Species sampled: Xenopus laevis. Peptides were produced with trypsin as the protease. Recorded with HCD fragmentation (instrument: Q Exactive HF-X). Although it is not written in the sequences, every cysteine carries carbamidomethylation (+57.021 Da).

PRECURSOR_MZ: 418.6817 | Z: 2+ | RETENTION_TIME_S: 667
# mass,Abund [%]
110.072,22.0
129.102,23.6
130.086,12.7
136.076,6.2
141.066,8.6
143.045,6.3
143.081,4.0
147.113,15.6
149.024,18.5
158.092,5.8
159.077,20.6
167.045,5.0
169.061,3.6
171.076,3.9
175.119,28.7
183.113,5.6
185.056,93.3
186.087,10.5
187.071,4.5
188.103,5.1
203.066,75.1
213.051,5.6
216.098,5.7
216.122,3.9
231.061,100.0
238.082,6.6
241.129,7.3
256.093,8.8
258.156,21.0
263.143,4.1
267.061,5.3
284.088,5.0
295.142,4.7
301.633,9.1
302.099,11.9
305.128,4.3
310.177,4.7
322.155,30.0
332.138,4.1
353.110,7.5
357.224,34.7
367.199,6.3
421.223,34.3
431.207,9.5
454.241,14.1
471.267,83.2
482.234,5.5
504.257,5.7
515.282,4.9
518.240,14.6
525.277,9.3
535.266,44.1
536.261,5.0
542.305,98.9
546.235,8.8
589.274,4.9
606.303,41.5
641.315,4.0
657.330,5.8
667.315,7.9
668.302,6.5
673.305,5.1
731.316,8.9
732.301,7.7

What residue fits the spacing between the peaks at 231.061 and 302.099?
Peak-to-peak difference 71.038; matches alanine (A), residue mass 71.037.

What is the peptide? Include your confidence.
1. DDANVM(+15.99)R: 0.99

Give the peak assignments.
y1 = 175.119, y2 = 322.155, y3 = 421.223, y4 = 535.266, y5 = 606.303, b2 = 231.061, b3 = 302.099, y1-NH3 = 158.092, y2-CH4SO = 258.156, y2-NH3 = 305.128, y3-CH4SO = 357.224, y4-CH4SO = 471.267, y4-NH3 = 518.240, y5-CH4SO = 542.305, y5-NH3 = 589.274, y5-NH3^2 = 295.142, y6-CH4SO = 657.330, b2-H2O = 213.051, b3-H2O = 284.088, a2 = 203.066

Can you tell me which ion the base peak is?
That's b2 at m/z 231.061, in other words the first 2 residues (DD), charge 1+.

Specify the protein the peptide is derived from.
Collagen alpha-1(II) chain (col1a1.S, Q802B5), residues 1204 to 1210; the same sequence is also encoded elsewhere (other genes: 3).

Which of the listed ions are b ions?
b2 and b3.

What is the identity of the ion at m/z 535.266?
m/z 535.266 = y4; the last 4 residues (NVMR), charge 1+.